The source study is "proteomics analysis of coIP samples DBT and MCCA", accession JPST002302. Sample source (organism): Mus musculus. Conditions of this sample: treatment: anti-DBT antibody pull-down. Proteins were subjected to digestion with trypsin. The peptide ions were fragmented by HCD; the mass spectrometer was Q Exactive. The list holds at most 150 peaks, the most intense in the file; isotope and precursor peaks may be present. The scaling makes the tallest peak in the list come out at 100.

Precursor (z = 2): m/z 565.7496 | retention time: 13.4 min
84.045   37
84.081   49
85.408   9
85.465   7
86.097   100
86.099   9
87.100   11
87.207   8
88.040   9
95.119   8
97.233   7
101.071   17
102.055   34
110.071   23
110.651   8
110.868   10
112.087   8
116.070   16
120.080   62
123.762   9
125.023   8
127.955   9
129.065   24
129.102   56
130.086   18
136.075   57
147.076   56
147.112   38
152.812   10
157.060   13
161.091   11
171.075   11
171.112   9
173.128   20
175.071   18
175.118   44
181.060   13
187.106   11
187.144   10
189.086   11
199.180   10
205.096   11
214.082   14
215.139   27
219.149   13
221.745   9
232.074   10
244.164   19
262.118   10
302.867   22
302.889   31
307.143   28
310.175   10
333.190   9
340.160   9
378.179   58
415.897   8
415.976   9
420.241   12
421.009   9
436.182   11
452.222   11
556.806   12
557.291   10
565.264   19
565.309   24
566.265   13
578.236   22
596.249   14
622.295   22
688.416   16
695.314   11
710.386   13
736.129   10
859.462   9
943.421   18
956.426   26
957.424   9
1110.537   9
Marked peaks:
84.081	K-NH3 immonium
120.080	F immonium
129.102	y1-H2O
130.086	y1-NH3
147.076	a2
147.112	y1
157.060	b2-H2O
175.071	b2
214.082	b3-H2O
262.118	int GGF
307.143	y2
378.179	y3
436.182	b5
578.236	y4-H2O
596.249	y4
695.314	y5
956.426	y8
957.424	y8 iso1
Candidate: SSGGFVW(+31.99)AC(+57.02)K
How sure: 90%
Close rivals: none close
Chemical formula: C49H71N13O16S
Monoisotopic mass: 1129.4862 Da
Mass error: -1.4 ppm
Explained intensity: 34%
Cleavages seen: 6 of 9
From protein: Isocitrate dehydrogenase [NADP], mitochondrial (Idh2, P54071)
Organism: Mus musculus
Neutral mass: 1129.485 Da